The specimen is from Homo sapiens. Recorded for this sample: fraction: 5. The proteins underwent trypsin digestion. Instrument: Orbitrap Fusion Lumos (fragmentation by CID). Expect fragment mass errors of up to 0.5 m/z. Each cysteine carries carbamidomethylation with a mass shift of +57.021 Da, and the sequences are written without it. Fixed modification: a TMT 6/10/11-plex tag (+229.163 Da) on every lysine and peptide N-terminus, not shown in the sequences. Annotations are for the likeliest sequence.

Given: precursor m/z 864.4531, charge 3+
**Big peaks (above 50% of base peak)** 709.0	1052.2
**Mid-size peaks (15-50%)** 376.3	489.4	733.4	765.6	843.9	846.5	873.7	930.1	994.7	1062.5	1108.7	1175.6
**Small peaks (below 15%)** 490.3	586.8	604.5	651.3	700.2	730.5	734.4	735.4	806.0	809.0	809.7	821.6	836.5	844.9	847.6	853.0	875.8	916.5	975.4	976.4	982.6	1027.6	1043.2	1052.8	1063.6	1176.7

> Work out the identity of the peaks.
y1 +K at 376.3, y2 +L at 489.4, y3 +D at 604.5, y4 +E at 733.4, y5 +L at 846.5, y6 +E at 975.4, y7 +S at 1062.5, y8 +L at 1175.6, b4 at 730.5, b8++ at 586.8, b9++ +E at 651.3, b10++ +D at 709.0, b11++ +L at 765.6, b12++ +S at 809.0, b13++ +E at 873.7, b14++ +L at 930.1, b15++ +E at 994.7, b16++ +D at 1052.2, b17++ +L at 1108.7, b16-H2O++ at 1043.2, y2 isotope at 490.3, y4 isotope at 734.4, y5 isotope at 847.6, y7 isotope at 1063.6, y8 isotope at 1176.7

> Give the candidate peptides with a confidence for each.
RNDDISELEDLSELEDLK (near certain)